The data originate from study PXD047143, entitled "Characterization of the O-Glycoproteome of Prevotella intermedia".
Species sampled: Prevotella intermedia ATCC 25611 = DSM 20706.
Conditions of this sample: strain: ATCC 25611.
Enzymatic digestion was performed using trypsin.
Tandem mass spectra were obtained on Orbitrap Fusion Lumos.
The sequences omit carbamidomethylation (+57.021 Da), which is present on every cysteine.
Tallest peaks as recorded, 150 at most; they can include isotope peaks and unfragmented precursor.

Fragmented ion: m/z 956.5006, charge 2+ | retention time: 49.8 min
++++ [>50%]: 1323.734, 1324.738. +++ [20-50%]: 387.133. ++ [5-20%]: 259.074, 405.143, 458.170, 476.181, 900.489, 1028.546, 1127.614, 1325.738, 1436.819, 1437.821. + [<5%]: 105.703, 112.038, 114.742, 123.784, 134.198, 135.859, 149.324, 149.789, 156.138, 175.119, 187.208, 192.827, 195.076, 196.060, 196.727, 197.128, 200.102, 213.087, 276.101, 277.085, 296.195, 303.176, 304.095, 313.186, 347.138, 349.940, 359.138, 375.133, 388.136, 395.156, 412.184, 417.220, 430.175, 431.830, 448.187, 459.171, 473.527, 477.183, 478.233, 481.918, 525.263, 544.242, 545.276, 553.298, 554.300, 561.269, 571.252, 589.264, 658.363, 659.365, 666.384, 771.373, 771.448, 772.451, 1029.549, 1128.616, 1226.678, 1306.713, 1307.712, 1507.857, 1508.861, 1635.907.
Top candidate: EM(ox)QALPVVQEILQNQR
Reliability: secure, 99%
Formula: C81H138N24O27S | Theoretical neutral mass: 1910.9884 Da | Precursor error: -0.9 ppm | Backbone bonds with an ion: 14 of 15
Annotation: y1 = 175.119 | y2 = 303.176 | y3 = 417.220 | y4 = 545.276 | y5 = 658.363 | y6 = 771.448 | y7 = 900.489 | y8 = 1028.546 | y9 = 1127.614 | y10 = 1226.678 | y11 = 1323.734 | y12 = 1436.819 | y13 = 1507.857 | y14 = 1635.907 | b2 = 277.085 | b3 = 405.143 | b4 = 476.181 | b5 = 589.264 | y11-NH3 = 1306.713 | b2-CH4SO = 213.087 | b2-H2O = 259.074 | b3-H2O = 387.133 | b4-CH4SO = 412.184 | b4-H2O = 458.170 | b5-CH4SO = 525.263 | b5-H2O = 571.252 | a4 = 448.187 | a5 = 561.269 | int. PV = 197.128 | int. QA = 200.102 | int. M(ox)Q = 276.101 | int. PVV = 296.195 | int. QAL = 313.186 | int. M(ox)QA = 347.138 | int. PVVQE = 553.298 | int. PVVQEI = 666.384 | b3-H2O iso1 = 388.136 | b4-H2O iso1 = 459.171 | b4 iso1 = 477.183 | int. PVVQE iso1 = 554.300 | y5 iso1 = 659.365 | y6 iso1 = 772.451 | y8 iso1 = 1029.549 | y9 iso1 = 1128.616 | y11-NH3 iso1 = 1307.712 | y11 iso1 = 1324.738 | y11 iso2 = 1325.738 | y12 iso1 = 1437.821 | y13 iso1 = 1508.861